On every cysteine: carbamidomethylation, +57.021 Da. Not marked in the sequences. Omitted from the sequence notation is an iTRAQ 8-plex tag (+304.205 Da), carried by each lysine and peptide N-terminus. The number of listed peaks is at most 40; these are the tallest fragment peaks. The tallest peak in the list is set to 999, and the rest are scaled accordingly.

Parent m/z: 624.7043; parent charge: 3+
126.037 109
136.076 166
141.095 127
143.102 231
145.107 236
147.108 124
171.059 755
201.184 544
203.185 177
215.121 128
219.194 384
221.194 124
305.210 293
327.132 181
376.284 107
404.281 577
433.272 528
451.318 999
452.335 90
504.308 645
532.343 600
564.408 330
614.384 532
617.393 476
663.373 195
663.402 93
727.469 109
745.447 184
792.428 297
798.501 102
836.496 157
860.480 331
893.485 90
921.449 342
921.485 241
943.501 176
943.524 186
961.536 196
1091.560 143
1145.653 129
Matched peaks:
m/z 451.318: y1
m/z 614.384: y2
m/z 727.469: y3
m/z 798.501: y4
m/z 433.272: b1
m/z 504.308: b2
m/z 617.393: b3
m/z 745.447: b4
m/z 860.480: b5
m/z 961.536: b6
m/z 1145.653: b8
m/z 943.524: b6-H2O
m/z 136.076: Y immonium
Best candidate: QALQDTLALYK
Match probability: 99%
Mods: only the fixed ones
Formula: C71[13C]14H142N20[15N]2O24
Calculated monoisotopic mass: 1871.0978 Da
Error: -3.6 ppm
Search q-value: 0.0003
Source protein: Spectrin beta chain, non-erythrocytic 1 (Sptbn1, Q62261)
Protein positions: 843-853
Stretches of unproven order: none

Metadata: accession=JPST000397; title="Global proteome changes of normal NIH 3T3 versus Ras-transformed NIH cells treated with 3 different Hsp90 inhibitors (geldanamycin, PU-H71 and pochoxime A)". Sample origin: Mus musculus. Experimental condition: material: cultured fibroblast cells; time: 24 h treatment; medium: DMEM with 10% fetal bovine serum; mixed in run: normal NIH-3T3 and Ras-transformed NIH-3T3 cells treated with vehicle (DMSO), geldanamycin, PU-H71 or pochoxime A. Digest: trypsin. MS used: TripleTOF 5600.